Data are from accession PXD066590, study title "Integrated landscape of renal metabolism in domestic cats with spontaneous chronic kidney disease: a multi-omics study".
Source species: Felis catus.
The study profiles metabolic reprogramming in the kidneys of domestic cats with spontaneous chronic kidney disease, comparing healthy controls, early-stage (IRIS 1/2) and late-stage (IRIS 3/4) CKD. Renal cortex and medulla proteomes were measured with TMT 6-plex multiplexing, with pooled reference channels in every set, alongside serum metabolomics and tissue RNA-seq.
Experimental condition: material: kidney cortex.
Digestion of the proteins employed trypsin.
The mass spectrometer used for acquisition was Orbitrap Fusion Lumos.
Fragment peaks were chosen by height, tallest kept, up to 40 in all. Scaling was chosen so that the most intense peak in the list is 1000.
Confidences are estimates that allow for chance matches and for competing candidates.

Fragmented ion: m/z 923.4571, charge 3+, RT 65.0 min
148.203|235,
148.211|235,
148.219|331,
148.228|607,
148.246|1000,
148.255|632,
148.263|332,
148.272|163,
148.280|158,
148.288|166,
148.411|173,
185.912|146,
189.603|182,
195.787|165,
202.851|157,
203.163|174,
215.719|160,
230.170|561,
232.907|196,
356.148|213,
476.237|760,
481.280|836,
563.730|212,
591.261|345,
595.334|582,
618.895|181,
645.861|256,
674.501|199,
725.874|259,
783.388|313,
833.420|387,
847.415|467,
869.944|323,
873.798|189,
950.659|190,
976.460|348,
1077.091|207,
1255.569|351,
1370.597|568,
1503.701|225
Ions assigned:
481.280 b4++
595.334 b6++
230.170 tag ion
847.415 b10++
976.460 y8
783.388 b9++
Top hit: [TMT6plex]-K[TMT6plex]C[Carbamidomethyl]VDIDEC[Carbamidomethyl]SQVQQLC[Carbamidomethyl]SQGR
Certainty: 90%
Intensity explained: 24%
Order taken from the database: K1-D4, I5-D6, E7-S9, Q12-R19